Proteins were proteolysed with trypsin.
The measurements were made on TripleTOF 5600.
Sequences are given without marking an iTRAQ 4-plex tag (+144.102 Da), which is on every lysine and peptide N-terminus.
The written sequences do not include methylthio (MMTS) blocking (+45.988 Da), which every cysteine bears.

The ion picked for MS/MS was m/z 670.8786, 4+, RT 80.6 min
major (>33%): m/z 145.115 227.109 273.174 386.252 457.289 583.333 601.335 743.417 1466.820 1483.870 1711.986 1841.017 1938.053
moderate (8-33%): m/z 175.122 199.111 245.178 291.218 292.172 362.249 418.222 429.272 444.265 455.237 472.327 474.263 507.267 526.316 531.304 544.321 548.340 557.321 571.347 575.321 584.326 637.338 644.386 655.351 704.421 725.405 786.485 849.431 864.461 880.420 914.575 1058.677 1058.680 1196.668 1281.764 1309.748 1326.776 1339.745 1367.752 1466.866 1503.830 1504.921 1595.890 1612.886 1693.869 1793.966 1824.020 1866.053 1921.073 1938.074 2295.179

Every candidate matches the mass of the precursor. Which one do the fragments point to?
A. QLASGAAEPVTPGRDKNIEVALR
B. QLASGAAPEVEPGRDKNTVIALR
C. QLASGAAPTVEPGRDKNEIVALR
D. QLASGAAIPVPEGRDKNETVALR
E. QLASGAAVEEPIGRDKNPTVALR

Option B, QLASGAAPEVEPGRDKNTVIALR.

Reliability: secure
Peaks accounted for: 175.122 [y1+] | 472.327 [y4+] | 786.485 [y7+] | 1058.680 [y8+] | 1483.870 [y12+] | 1711.986 [y14+] | 571.347 [y14+++] | 1841.017 [y15+] | 1938.074 [y16+] | 386.252 [b2+] | 457.289 [b3+] | 544.321 [b4+] | 601.335 [b5+] | 743.417 [b7+] | 1466.866 [y12-NH3+] | 1595.890 [y13-NH3+] | 1824.020 [y15-NH3+] | 1921.073 [y16-NH3+] | 526.316 [b4-H2O+] | 583.333 [b5-H2O+] | 584.326 [b5-NH3+] | 655.351 [b6-NH3+] | 725.405 [b7-H2O+] | 245.178 [a1+]